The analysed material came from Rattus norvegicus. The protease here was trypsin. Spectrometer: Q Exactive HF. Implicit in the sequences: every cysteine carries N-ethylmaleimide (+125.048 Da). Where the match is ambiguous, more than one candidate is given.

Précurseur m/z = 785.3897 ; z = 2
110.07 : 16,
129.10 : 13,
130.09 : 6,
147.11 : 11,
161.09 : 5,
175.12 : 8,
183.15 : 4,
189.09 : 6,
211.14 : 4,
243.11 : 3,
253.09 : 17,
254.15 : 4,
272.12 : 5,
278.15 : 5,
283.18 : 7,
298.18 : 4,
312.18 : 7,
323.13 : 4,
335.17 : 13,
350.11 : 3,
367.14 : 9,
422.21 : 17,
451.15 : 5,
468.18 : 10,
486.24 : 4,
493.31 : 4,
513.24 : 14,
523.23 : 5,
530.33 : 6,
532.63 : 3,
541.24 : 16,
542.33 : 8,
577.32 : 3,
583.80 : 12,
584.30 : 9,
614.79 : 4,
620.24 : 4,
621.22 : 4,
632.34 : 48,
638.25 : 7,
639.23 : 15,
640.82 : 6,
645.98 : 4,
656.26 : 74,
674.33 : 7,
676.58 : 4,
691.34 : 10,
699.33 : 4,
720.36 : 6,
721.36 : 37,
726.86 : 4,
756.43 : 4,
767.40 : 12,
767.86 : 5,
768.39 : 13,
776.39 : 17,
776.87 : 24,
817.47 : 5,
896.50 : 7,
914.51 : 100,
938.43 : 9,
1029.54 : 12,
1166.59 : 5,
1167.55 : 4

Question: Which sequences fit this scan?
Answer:
#1 TSTNHDPGKPLSGMK - secure

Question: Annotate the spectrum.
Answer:
mz,ion
110.07,imm(H)
129.10,y1-H2O
130.09,y1-NH3
147.11,y1
161.09,a2
183.15,internal PL-CO
189.09,b2
211.14,internal PL
253.09,internal HD
272.12,b3-H2O
278.15,y2
283.18,internal PGK
298.18,internal PLS
335.17,y3
367.14,internal NHD
422.21,y4
468.18,internal TNHD
486.24,internal PLSGM
493.31,internal PGKPL
513.24,a5
523.23,b5-H2O
541.24,b5
583.80,y11(2+)
632.34,y6
638.25,b6-H2O
639.23,b6-NH3
640.82,y12(2+)
656.26,b6
691.34,y13(2+)
776.39,prec-H2O(2+)
776.87,prec-NH3(2+)
896.50,y9-H2O
914.51,y9
938.43,b9
1029.54,y10
1166.59,y11